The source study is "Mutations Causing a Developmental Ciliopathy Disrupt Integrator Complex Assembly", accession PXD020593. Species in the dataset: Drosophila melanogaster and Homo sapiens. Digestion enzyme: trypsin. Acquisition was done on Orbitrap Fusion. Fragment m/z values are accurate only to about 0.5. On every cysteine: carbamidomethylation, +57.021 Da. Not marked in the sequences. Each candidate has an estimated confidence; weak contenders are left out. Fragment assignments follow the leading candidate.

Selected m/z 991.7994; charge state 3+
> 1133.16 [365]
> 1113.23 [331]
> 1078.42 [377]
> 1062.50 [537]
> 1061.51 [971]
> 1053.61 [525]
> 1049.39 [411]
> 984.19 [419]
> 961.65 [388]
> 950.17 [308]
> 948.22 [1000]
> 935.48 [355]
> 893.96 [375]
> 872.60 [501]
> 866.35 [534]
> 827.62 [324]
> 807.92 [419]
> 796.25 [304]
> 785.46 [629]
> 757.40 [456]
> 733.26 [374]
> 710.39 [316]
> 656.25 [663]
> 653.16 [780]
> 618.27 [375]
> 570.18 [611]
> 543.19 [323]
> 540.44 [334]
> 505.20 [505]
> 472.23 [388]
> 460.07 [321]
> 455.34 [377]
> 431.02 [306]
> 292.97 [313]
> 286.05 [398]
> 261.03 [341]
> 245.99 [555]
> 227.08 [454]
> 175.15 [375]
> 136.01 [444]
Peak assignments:
175.15,y1 +R
245.99,y2 +A
472.23,y4 +LL
543.19,y5 +A
656.25,y6 +L
785.46,y7 +E
1061.51,y9 +LY
505.20,b4
618.27,b5 +L
733.26,b6 +D
827.62,b14^2
136.01,imm(Y)
1062.50,y9 M+1
Matches: {"YDPELDDPEYCNAASTALYELALLAR": "very strong"}
Mass error: +0.5 ppm | Explained intensity: 36% | Source protein: Nucleolar complex protein 3 (Noc3, Q9VI82) | Organism: Drosophila melanogaster | Observed mass: 2972.376 Da | Residues the ladder does not order: Y1-E4, D7-A14, S15-A17, L18-Y19